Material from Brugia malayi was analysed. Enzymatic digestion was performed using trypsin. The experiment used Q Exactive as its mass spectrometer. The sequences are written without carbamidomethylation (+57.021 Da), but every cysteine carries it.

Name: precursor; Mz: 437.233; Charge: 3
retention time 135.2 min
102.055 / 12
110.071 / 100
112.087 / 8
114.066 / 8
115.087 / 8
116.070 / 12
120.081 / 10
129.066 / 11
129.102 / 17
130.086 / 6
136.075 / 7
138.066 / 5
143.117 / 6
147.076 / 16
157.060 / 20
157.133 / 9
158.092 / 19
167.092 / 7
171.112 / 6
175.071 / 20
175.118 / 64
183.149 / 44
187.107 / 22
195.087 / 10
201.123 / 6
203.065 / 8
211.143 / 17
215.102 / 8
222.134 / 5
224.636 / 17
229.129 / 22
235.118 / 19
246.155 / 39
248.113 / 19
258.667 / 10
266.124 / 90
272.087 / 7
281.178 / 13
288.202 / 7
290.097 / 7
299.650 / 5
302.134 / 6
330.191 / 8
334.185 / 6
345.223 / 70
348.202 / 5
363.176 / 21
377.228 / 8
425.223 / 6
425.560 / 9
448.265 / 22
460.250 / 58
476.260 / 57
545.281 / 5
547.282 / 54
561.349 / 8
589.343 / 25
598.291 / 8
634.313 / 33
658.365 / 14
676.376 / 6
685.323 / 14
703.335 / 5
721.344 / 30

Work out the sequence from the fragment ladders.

The precursor is at m/z 437.233, its charge is 3+, and its neutral mass is 1308.677 Da.

From a start of water plus a proton (19.018), the y ions read from the C-terminal end:
y1 175.118: +156.100 = R
y2 246.155: +71.037 = A
y3 345.223: +99.068 = V
y4 460.250: +115.027 = D
y5 547.282: +87.032 = S
y6 634.313: +87.031 = S
y7 721.344: +87.031 = S
Final y -> MH+: 588.34 = a gap, not read here

The b series is read from the N-terminus and starts from a proton (1.007):
b 129.066: +128.059 = a gap, perhaps Q, or A + G
b 266.124: +137.058 = H
b 363.176: +97.052 = P
b 476.260: +113.084 = L/I
b 589.343: +113.083 = L/I
b 676.376: +87.033 = S

That gives (128.059 Da)HPLLSSSDVAR; these steps do not settle the rest. Leu and Ile weigh the same, so both are written L.

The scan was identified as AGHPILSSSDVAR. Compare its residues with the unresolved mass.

128.059 = AG (calculated 128.059)
The peptide's calculated mass is 1308.679 Da.

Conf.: high
Peak identities: 110.071 (immonium H), 112.087 (immonium R-NH3), 129.066 (b2), 143.117 (int(VA-CO)), 147.076 (int(SS-CO)), 157.060 (int(SS-H2O)), 158.092 (y1-NH3), 167.092 (int(GH-CO)), 171.112 (int(VA)), 175.071 (int(SS)), 175.118 (y1), 183.149 (int(PI-CO)), 187.107 (int(DV-CO)), 195.087 (int(GH)), 201.123 (int(LS)), 203.065 (int(SD)), 211.143 (int(PI)), 215.102 (int(DV)), 229.129 (y2-NH3), 235.118 (int(HP)), 246.155 (y2), 248.113 (b3-H2O), 266.124 (b3), 272.087 (int(SSD-H2O)), 290.097 (int(SSD)), 302.134 (int(SDV)), 345.223 (y3), 348.202 (int(HPI)), 363.176 (b4), 448.265 (a5), 460.250 (y4), 476.260 (b5), 547.282 (y5), 561.349 (a6), 589.343 (b6), 634.313 (y6), 658.365 (b7-H2O), 676.376 (b7), 703.335 (y7-H2O), 721.344 (y7)